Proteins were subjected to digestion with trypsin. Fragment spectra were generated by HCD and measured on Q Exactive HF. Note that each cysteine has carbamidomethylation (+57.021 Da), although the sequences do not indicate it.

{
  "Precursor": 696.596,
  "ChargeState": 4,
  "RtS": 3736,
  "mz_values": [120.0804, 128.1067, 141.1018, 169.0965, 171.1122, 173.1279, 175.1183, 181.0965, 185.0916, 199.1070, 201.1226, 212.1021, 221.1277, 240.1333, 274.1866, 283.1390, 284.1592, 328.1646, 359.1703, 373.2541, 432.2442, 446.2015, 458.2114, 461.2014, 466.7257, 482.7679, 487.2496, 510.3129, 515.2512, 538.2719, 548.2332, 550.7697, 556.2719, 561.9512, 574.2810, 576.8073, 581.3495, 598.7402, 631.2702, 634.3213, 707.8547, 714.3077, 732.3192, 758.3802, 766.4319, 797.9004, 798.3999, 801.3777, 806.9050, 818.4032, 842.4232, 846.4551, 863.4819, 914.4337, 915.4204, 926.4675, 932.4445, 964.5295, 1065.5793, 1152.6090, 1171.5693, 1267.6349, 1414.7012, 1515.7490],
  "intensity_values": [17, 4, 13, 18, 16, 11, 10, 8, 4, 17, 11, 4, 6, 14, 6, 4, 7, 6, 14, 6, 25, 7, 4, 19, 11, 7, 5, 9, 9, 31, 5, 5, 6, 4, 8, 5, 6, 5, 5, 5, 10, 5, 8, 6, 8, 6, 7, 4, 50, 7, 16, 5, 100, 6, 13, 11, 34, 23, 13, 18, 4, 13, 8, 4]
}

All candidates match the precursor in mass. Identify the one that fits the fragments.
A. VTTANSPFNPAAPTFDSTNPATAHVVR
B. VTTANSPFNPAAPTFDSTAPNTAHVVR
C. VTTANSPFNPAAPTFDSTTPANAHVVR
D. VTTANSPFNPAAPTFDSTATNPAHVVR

Option C. b and y ions that find a matching peak: 27 for A, 27 for B, 30 for C and 27 for D.

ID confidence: 0.99
Matched peaks: 120.08 (imm F); 141.10 (internal PA-CO); 169.10 (internal PA); 171.11 (internal PT-CO); 173.13 (a2); 175.12 (y1); 181.10 (internal PT-H2O); 185.09 (internal SP); 199.11 (internal PT); 201.12 (b2); 212.10 (internal NP); 240.13 (internal PAA); 274.19 (y2); 283.14 (internal NPA); 284.16 (b3-H2O); 359.17 (internal PFN); 373.25 (y3); 432.24 (y8++); 446.20 (internal NSPF); 461.20 (internal PTFD); 482.77 (y9++); 487.25 (b5); 510.31 (y4); 538.27 (y15+++); 548.23 (internal PTFDS); 556.27 (b6-H2O); 561.95 (y16+++); 574.28 (b6); 576.81 (y11++); 581.35 (y5); 634.32 (y12++); 707.85 (y13++); 758.38 (y14++); 766.43 (y7); 797.90 (y15-H2O++); 798.40 (y15-H2O++ isotope); 801.38 (b8-NH3); 806.91 (y15++); 818.40 (b8); 842.42 (y16++); 846.46 (y8-NH3); 863.48 (y8); 914.43 (b9-H2O); 915.42 (b9-NH3); 926.47 (y18++); 932.44 (b9); 964.53 (y9); 1065.58 (y10); 1152.61 (y11); 1171.57 (b12); 1267.63 (y12); 1414.70 (y13); 1515.75 (y14)